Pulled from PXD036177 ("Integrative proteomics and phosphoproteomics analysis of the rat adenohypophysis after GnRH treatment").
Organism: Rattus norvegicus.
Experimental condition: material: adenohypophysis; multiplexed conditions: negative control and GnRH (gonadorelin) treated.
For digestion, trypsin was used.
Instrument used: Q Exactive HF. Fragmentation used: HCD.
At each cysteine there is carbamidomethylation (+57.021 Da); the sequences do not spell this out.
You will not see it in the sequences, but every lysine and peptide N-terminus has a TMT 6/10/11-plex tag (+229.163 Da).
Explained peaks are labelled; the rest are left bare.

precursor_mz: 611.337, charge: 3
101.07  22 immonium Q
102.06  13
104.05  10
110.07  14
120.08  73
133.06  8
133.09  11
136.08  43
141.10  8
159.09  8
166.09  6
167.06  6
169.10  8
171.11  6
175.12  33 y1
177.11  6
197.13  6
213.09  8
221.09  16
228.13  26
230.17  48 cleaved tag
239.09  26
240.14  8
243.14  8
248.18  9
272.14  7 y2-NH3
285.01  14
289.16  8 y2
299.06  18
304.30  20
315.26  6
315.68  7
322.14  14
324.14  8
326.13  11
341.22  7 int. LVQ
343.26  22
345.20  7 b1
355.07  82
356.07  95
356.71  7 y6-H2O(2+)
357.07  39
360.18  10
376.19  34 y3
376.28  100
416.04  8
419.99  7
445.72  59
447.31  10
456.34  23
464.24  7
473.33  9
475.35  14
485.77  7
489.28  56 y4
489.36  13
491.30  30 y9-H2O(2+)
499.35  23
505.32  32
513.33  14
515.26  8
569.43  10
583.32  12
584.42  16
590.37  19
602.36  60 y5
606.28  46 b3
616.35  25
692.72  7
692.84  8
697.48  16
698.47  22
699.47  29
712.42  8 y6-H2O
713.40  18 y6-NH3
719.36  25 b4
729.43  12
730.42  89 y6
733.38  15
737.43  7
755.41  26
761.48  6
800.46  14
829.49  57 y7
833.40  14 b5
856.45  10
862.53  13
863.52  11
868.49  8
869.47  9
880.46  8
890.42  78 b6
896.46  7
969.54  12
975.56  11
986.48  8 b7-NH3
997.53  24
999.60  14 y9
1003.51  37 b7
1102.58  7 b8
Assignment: DTCLNGLVQLLSNR
Certainty: 99%
PTMs: only the fixed ones; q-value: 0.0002; Observed mass: 1830.989 Da; Residues the ladder does not order: T2-C3